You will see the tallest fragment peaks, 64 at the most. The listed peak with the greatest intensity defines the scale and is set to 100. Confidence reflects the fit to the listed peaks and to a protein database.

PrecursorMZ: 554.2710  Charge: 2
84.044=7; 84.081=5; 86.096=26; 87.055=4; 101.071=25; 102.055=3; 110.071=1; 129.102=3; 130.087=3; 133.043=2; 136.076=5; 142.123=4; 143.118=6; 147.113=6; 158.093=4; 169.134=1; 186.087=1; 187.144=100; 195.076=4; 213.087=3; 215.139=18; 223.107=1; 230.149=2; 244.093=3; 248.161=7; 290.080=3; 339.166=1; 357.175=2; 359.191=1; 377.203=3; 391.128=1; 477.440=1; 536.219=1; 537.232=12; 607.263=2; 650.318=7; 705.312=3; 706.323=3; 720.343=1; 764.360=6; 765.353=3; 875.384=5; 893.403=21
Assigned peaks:
84.044	Imm-E-H2O
84.081	Imm-K-NH3
86.096	Imm-L/I
87.055	Imm-N
102.055	Imm-E
129.102	y(1)-H2O
130.087	y(1)-NH3
133.043	Imm-C(cam)
147.113	y(1)
187.144	a(2)
215.139	b(2)
230.149	y(2)-H2O
244.093	int EN
248.161	y(2)
290.080	int C[Carbamidomethyl]E
339.166	int LEN-H2O
357.175	int LEN
359.191	y(3)-H2O
377.203	y(3)
391.128	int C[Carbamidomethyl]ET
537.232	y(4)
650.318	y(5)
764.360	y(6)
875.384	y(7)-H2O
893.403	y(7)
Possible peptides:
#1 TLENIC[Carbamidomethyl]ETK, 99%
PTMs: carbamidomethylation on C6
Calculated monoisotopic mass: 1106.5278 Da
Intensity explained: 78%
Cleavages seen: 7 of 8
Order not fixed by the main ion series: T1-L2

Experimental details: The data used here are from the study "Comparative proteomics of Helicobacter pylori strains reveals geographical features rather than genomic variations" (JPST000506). Sample conditions: organism: Helicobacter pylori. Enzyme used for proteolysis: trypsin.